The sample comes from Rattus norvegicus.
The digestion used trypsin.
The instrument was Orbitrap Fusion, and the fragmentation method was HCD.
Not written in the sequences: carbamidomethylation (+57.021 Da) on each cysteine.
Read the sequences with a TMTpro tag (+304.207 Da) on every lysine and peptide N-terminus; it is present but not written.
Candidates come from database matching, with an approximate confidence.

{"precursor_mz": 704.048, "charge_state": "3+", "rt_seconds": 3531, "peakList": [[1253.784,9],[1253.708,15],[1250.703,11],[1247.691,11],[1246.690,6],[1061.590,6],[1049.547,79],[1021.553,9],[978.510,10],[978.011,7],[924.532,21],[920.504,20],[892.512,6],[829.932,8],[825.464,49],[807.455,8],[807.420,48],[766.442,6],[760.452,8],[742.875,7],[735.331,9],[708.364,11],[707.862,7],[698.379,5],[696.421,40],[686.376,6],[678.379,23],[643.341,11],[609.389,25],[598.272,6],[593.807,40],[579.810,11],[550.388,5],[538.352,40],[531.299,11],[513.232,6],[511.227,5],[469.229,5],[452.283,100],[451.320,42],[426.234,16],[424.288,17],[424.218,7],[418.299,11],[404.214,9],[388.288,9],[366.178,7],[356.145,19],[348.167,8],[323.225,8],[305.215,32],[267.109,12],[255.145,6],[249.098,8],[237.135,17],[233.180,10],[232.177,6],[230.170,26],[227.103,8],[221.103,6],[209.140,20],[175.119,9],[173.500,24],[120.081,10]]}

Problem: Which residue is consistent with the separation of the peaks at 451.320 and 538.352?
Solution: The distance between the peaks is 87.032, which fits the residue mass of serine (S), 87.032.

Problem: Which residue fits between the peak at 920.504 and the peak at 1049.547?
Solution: Taking the difference yields 129.043, in agreement with glutamate (E), residue mass 129.043.

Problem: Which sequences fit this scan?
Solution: FPEELEHVESASK - 0.99

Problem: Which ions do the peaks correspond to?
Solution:
- 451.320: y1+ +K
- 538.352: y2+ +S
- 609.389: y3+ +A
- 696.421: y4+ +S
- 825.464: y5+ +E
- 924.532: y6+ +V
- 1061.590: y7+ +H
- 531.299: y7++
- 829.932: y12++
- 452.283: b1+ +F
- 678.379: b3+ +PE
- 807.420: b4+ +E
- 920.504: b5+ +L
- 1049.547: b6+ +E
- 593.807: b7++ +H
- 643.341: b8++ +V
- 707.862: b9++ +E
- 807.455: y5-H2O+
- 708.364: y10-NH3++
- 424.288: a1+
- 892.512: a5+
- 1021.553: a6+
- 698.379: precursor-NH3+++
- 209.140: HV-CO internal
- 227.103: PE internal
- 237.135: HV internal
- 249.098: EH-H2O internal
- 267.109: EH internal
- 348.167: EHV-H2O internal
- 356.145: PEE internal
- 366.178: EHV internal
- 469.229: PEEL internal
- 598.272: PEELE internal
- 735.331: PEELEH internal
- 120.081: imm F
- 305.215: whole tag